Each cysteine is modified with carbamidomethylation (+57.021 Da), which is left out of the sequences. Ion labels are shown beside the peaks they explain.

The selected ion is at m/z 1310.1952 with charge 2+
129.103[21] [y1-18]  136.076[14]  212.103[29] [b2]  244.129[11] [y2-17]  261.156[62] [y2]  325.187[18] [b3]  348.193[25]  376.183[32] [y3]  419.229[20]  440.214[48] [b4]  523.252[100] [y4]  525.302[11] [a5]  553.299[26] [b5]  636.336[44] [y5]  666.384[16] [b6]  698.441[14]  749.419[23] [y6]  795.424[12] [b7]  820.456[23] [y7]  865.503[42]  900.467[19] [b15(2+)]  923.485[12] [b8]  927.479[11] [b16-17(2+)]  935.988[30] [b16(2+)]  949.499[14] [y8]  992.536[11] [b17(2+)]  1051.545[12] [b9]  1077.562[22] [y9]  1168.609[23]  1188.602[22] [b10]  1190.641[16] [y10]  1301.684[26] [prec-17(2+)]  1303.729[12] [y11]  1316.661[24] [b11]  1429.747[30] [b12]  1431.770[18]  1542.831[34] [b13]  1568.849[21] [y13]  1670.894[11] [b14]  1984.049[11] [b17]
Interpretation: PNLDLLEQQHQLIQEALIFDNK [firm]
Modifications: none
Calculated mass: 2618.3704 Da
Precursor error: +2.1 ppm
Bonds covered: 19 of 21
Species: Homo sapiens
Neutral mass: 2618.376 Da

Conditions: The sample under study is from Homo sapiens. Recorded for this sample: material: bladder tissue; method: LC-MS/MS, Q Exactive HF. Digestion was done with trypsin. MS2 fragmentation method: HCD.